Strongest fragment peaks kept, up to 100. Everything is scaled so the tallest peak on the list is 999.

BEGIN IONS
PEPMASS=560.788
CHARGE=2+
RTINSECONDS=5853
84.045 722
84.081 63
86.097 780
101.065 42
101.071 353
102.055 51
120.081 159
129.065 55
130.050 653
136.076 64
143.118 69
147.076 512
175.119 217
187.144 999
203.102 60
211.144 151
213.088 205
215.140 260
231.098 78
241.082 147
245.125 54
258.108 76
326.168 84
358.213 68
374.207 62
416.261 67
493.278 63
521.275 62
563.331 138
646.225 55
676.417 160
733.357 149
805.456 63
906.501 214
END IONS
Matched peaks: {"imm. Q-NH3": 84.045, "imm. L/I": 86.097, "imm. Q": 101.071, "imm. F": 120.081, "y1-H2O": 129.065, "y1-NH3": 130.050, "imm. Y": 136.076, "y1": 147.076, "b2": 245.125, "y2-NH3": 258.108, "PDL internal": 326.168, "b3": 358.213, "PLY internal": 374.207, "a4": 493.278, "b4": 521.275, "b6": 733.357}
Call: FPLYPDLQQ, probability 99%
Mods: none | Theoretical neutral mass: 1119.5601 Da | Backbone bonds with an ion: 5 of 8 | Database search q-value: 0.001 | Precursor neutral mass: 1119.561 Da
Looks chimeric with: TLTELFGLAR, 2+, precursor 560.82. Ions: y1 175.119, b2 215.140, y4 416.261, y5 563.331, y6 676.417, y7 805.456, y8 906.501

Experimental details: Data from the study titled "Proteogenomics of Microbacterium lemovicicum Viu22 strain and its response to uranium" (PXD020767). Species of origin: Microbacterium sp. LEw-1055. Sample conditions: strain: Viu22. Proteolysis was carried out with trypsin. Spectra from Q Exactive HF.